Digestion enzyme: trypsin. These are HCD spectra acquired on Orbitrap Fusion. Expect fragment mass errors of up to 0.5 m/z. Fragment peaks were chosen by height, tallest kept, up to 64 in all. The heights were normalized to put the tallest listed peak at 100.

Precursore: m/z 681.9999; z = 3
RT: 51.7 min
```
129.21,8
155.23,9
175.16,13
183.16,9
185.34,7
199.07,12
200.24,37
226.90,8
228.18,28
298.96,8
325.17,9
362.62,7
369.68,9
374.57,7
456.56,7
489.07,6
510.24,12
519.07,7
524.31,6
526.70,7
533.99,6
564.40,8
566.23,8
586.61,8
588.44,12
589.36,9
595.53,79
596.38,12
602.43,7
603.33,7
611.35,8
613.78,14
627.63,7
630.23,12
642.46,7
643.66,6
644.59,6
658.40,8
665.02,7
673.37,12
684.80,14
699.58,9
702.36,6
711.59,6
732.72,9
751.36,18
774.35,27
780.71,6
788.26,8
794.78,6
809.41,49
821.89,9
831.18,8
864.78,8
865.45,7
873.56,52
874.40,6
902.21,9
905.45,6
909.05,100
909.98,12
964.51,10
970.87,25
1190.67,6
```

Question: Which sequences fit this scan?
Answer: NLAQAWTEADREEQQVR
Confidence: 99%
Competing matches: none close

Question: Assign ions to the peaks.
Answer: {"y1+": 175.16, "a2+": 200.24, "b2+": 228.18, "y10++": 630.23, "y5-NH3+": 642.46, "y12++": 774.35, "y6+": 788.26, "y13++": 809.41, "b14++": 821.89, "y14++": 873.56, "y15++": 909.05}

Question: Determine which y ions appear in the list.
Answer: y1, y6, y10, y12, y13, y14 and y15.